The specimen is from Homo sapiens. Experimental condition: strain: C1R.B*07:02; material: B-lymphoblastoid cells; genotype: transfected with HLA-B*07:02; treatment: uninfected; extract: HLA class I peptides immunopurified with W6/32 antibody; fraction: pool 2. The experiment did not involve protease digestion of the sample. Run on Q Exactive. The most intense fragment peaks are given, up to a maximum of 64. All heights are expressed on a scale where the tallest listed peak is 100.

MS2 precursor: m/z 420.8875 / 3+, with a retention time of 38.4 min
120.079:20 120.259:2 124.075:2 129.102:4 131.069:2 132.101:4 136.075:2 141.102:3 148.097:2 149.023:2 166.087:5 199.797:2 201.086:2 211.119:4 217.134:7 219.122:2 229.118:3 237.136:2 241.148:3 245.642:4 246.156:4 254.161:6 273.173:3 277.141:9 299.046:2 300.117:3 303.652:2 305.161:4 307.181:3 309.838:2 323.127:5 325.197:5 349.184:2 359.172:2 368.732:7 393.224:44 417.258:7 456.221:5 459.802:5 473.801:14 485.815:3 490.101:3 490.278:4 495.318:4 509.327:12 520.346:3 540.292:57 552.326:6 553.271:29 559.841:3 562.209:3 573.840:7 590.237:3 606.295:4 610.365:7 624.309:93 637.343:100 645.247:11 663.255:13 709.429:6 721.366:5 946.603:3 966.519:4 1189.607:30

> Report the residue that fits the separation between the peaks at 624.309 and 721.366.
The interval measures 97.057 and matches proline (P), residue mass 97.053.

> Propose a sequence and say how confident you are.
APRPSDPFARF
Confidence in the match: very high

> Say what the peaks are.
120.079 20 F immonium
120.259 2 n/a
124.075 2 n/a
129.102 4 n/a
131.069 2 n/a
132.101 4 n/a
136.075 2 n/a
141.102 3 a2
148.097 2 n/a
149.023 2 n/a
166.087 5 y1
199.797 2 n/a
201.086 2 n/a
211.119 4 n/a
217.134 7 n/a
219.122 2 n/a
229.118 3 n/a
237.136 2 n/a
241.148 3 n/a
245.642 4 n/a
246.156 4 n/a
254.161 6 internal-PR
273.173 3 n/a
277.141 9 n/a
299.046 2 n/a
300.117 3 internal-PSD
303.652 2 b6-H2O++
305.161 4 y2-NH3
307.181 3 n/a
309.838 2 n/a
323.127 5 n/a
325.197 5 b3
349.184 2 n/a
359.172 2 n/a
368.732 7 n/a
393.224 44 y3
417.258 7 n/a
456.221 5 internal-RPSD
459.802 5 n/a
473.801 14 n/a
485.815 3 n/a
490.101 3 n/a
490.278 4 n/a
495.318 4 n/a
509.327 12 n/a
520.346 3 n/a
540.292 57 y4
552.326 6 n/a
553.271 29 internal-PRPSD
559.841 3 n/a
562.209 3 n/a
573.840 7 n/a
590.237 3 n/a
606.295 4 b6-H2O
610.365 7 n/a
624.309 93 b6
637.343 100 y5
645.247 11 n/a
663.255 13 n/a
709.429 6 n/a
721.366 5 b7
946.603 3 n/a
966.519 4 n/a
1189.607 30 y10

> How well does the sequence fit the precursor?
Error in ppm: -0.3 (calculated m/z 420.8876).

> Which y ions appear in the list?
y1, y3, y4, y5 and y10.

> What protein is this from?
Double zinc ribbon and ankyrin repeat-containing protein 1 (DZANK1, Q9NVP4), residues 216 to 226.

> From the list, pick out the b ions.
b3, b6 and b7.